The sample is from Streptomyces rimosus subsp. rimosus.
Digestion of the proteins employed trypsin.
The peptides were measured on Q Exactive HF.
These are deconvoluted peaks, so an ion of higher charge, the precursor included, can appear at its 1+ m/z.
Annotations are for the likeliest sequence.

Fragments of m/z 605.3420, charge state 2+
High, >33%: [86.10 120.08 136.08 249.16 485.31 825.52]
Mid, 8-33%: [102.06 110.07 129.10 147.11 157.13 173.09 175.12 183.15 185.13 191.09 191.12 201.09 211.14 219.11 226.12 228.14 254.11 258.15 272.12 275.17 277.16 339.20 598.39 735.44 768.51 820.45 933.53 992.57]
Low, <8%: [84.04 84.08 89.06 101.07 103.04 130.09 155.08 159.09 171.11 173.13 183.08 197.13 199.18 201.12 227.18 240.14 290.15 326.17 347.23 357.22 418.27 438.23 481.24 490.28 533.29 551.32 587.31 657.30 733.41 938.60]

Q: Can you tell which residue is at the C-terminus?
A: Lysine, written K.

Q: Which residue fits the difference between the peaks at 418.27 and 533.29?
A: The residue mass of aspartate (D) is 115.03, which matches the gap of 115.02.

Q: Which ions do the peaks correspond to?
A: 147.11 -> y1 +K; 347.23 -> y3 +SL; 418.27 -> y4 +A; 533.29 -> y5 +D; 733.41 -> y7 +SL; 820.45 -> y8 +S; 933.53 -> y9 +L; 277.16 -> b2 +YL; 129.10 -> y1-H2O; 130.09 -> y1-NH3; 258.15 -> y5-H2O^2; 249.16 -> a2; 84.08 -> imm(K-NH3); 86.10 -> imm(L/I); 136.08 -> imm(Y)

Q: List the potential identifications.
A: YLLSSLDASLK (confidence 0.99)

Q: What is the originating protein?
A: L-glyceraldehyde 3-phosphate reductase (gpr2, A0ABY3Z027), residues 119 to 129.